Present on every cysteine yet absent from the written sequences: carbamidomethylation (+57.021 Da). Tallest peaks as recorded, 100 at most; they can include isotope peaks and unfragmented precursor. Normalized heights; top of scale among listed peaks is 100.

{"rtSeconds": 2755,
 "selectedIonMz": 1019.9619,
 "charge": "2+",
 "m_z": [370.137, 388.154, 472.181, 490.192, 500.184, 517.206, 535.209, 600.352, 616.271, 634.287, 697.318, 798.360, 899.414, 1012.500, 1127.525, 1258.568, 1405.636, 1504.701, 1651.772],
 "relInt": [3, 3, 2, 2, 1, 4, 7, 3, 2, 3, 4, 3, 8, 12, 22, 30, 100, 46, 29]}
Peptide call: DGSQFVFMDLTTYEETR
Estimated probability: 99%
Modifications: none
Chemical formula: C89H131N21O32S
Monoisotopic mass: 2037.8990 Da
Mass error: +5.0 ppm
Backbone bonds with an ion: 9 of 16
Stretches of unproven order: D1-Q4, Y13-R17
Fragment assignments:
m/z 370.14: b4-H2O
m/z 517.21: b5-H2O
m/z 616.27: b6-H2O
m/z 634.29: b6
m/z 697.32: y5
m/z 798.36: y6
m/z 899.41: y7
m/z 1012.50: y8
m/z 1127.53: y9
m/z 1258.57: y10
m/z 1405.64: y11
m/z 1504.70: y12
m/z 1651.77: y13

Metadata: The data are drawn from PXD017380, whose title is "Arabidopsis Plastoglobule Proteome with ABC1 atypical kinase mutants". The origin of the sample is Arabidopsis thaliana. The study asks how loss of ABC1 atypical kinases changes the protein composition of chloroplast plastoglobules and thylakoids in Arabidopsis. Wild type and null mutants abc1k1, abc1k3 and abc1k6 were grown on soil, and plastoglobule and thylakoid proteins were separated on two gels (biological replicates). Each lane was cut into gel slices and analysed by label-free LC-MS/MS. Sample details: strain: Col-0; time: 2.5 weeks growth; medium: soil, 16 hour photoperiod. Peptides were generated by digestion with trypsin. MS/MS acquired on Q Exactive.